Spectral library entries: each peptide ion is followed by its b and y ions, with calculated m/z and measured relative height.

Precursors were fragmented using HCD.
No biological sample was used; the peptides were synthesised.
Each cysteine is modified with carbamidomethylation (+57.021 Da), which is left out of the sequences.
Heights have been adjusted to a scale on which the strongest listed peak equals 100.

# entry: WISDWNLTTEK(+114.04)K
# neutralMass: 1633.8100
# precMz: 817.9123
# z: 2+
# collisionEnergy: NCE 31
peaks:
147.113 / 8% [y1], 300.171 / 30% [b2], 387.203 / 7% [b3], 389.251 / 26% [y2],
502.230 / 9% [b4], 518.293 / 12% [y3], 567.301 / 2% [y8++], 619.341 / 22% [y4],
668.331 / 9% [y10++], 688.309 / 3% [b5], 720.389 / 43% [y5], 724.873 / 3% [y11++],
802.352 / 4% [b6], 833.473 / 26% [y6], 915.436 / 3% [b7], 947.516 / 31% [y7],
1133.595 / 23% [y8], 1248.622 / 17% [y9], 1335.654 / 100% [y10], 1448.738 / 7% [y11]
END

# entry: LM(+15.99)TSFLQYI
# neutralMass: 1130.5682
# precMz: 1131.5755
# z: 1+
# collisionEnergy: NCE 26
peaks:
132.102 / 8% [y1], 261.127 / 28% [b2], 295.165 / 13% [y2], 362.174 / 25% [b3],
423.224 / 25% [y3], 536.308 / 9% [y4], 596.275 / 64% [b5], 683.376 / 11% [y5],
709.359 / 64% [b6], 837.417 / 100% [b7], 871.456 / 13% [y7], 1000.481 / 95% [b8]
END

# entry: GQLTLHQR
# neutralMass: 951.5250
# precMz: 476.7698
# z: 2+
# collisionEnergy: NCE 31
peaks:
175.119 / 23% [y1], 186.087 / 89% [b2], 277.164 / 7% [y4++], 299.171 / 12% [b3],
303.178 / 21% [y2], 327.688 / 13% [y5++], 384.230 / 18% [y6++], 400.219 / 6% [b4],
440.236 / 56% [y3], 448.259 / 2% [y7++], 553.320 / 42% [y4], 650.362 / 2% [b6],
654.368 / 100% [y5], 767.452 / 79% [y6], 778.421 / 1% [b7]
END

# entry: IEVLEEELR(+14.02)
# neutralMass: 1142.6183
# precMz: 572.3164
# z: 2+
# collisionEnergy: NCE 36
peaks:
189.135 / 15% [y1], 243.134 / 100% [b2], 302.219 / 23% [y2], 342.202 / 16% [b3],
431.261 / 9% [y3], 560.304 / 23% [y4], 689.346 / 51% [y5], 802.430 / 63% [y6],
901.499 / 69% [y7], 1030.542 / 21% [y8]
END

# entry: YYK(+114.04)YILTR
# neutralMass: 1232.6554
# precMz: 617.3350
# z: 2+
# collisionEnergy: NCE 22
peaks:
175.119 / 20% [y1], 276.167 / 28% [y2], 327.134 / 23% [b2], 389.251 / 35% [y3],
454.272 / 63% [y6++], 502.335 / 23% [y4], 535.803 / 49% [y7++], 569.272 / 57% [b3],
665.398 / 100% [y5], 732.335 / 12% [b4], 845.419 / 22% [b5], 907.536 / 89% [y6],
958.503 / 28% [b6]
END

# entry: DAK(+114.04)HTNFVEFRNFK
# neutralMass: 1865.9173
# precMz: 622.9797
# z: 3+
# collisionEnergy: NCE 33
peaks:
147.113 / 19% [y1], 187.071 / 8% [b2], 294.181 / 4% [y2], 356.200 / 17% [y5++],
391.183 / 7% [b6++], 408.224 / 6% [y3], 420.722 / 9% [y6++], 429.209 / 23% [b3],
464.717 / 7% [b7++], 470.256 / 10% [y7++], 566.268 / 10% [b4], 600.812 / 8% [y9++],
651.336 / 16% [y10++], 667.316 / 6% [b5], 711.394 / 60% [y5], 719.865 / 57% [y11++],
730.357 / 5% [b11++], 781.359 / 7% [b6], 787.379 / 11% [b12++], 840.436 / 100% [y6],
840.934 / 20% [y12++], 928.427 / 15% [b7], 939.505 / 32% [y7], 1027.496 / 6% [b8],
1086.573 / 14% [y8], 1200.616 / 14% [y9], 1301.664 / 12% [y10], 1438.723 / 5% [y11]
END

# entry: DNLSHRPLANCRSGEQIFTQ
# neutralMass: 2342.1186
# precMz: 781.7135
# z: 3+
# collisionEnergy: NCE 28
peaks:
147.076 / 97% [y1], 230.077 / 14% [b2], 248.124 / 87% [y2], 343.161 / 5% [b3],
395.193 / 11% [y3], 613.285 / 5% [y10++], 717.855 / 3% [b12++], 723.353 / 4% [b6],
854.403 / 18% [b15++], 888.944 / 3% [y15++], 909.431 / 5% [y8], 918.432 / 84% [b16++],
957.474 / 10% [y16++], 974.974 / 100% [b17++], 1000.990 / 12% [y17++], 1048.508 / 88% [b18++],
1057.532 / 5% [y18++], 1099.032 / 32% [b19++]
END

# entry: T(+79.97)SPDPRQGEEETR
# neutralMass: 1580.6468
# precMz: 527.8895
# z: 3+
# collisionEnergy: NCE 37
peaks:
175.119 / 2% [y1], 276.167 / 8% [y2], 405.209 / 2% [y3], 534.252 / 3% [y4],
551.268 / 100% [y9++], 608.781 / 2% [y10++], 657.308 / 3% [y11++], 700.824 / 5% [y12++],
720.316 / 1% [y6], 848.374 / 2% [y7]
END